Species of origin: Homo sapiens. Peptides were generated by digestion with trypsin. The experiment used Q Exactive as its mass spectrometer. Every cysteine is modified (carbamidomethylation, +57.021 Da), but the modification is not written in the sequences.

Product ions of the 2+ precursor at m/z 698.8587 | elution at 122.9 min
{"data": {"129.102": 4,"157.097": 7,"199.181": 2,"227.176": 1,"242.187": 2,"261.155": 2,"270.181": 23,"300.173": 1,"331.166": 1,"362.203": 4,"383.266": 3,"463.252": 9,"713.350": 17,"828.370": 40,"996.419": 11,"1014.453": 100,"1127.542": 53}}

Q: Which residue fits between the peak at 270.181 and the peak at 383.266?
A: The separation is 113.085, consistent with leucine or isoleucine (L/I) at residue mass 113.084.

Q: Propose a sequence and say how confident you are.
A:
  (+43.01)-LIIWDSYTTNK (prob. 85%)

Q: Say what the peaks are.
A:
261.155 y2
362.203 y3
463.252 y4
713.350 y6
828.370 y7
1014.453 y8
1127.542 y9
157.097 b1
270.181 b2
383.266 b3
129.102 a1
242.187 a2
199.181 int. II-CO
227.176 int. II
300.173 int. IW

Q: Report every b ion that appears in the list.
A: b1, b2 and b3.

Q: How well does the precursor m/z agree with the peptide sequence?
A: Using the theoretical m/z of 698.8590, one obtains an error of -0.4 ppm.

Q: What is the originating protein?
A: Guanine nucleotide-binding protein G(I)/G(S)/G(T) subunit beta-2 (GNB2, P62879), residues 79 to 89; the same sequence is also encoded elsewhere (other genes: 2).

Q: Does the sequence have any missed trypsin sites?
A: Missed sites: 0.